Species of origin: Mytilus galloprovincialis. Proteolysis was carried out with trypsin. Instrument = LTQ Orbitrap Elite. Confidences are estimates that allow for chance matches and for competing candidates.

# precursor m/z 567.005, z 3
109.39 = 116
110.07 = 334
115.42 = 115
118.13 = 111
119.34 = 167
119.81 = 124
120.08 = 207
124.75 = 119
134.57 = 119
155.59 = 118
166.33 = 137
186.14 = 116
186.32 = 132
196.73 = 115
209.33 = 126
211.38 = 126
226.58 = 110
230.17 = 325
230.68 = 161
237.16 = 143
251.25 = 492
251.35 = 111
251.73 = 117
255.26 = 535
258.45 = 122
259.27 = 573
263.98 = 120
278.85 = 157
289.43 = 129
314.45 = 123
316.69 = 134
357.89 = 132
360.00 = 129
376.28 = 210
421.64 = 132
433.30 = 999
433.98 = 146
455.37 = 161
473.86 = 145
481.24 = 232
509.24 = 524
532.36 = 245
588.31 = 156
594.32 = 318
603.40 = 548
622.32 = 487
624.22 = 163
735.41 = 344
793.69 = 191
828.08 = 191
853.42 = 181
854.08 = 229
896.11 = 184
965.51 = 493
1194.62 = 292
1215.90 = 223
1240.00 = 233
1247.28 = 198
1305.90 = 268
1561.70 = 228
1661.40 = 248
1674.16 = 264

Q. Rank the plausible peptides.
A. IEEHILFTIAVGK[TMT6plex]
Match confidence: 99%

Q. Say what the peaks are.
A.
H immonium 110.07
F immonium 120.08
intact tag 230.17
y1 376.28
y2 433.30
a4 481.24
b4 509.24
y3 532.36
a5 594.32
y4 603.40
b5 622.32
b6 735.41
b8-H2O 965.51

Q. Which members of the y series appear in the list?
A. y1, y2, y3 and y4.

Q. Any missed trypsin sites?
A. No missed cleavages.

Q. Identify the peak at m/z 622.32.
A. The ion observed at m/z 622.32 is b5. It represents the first 5 residues (IEEHI), charge 1+.

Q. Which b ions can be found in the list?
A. b4, b5 and b6.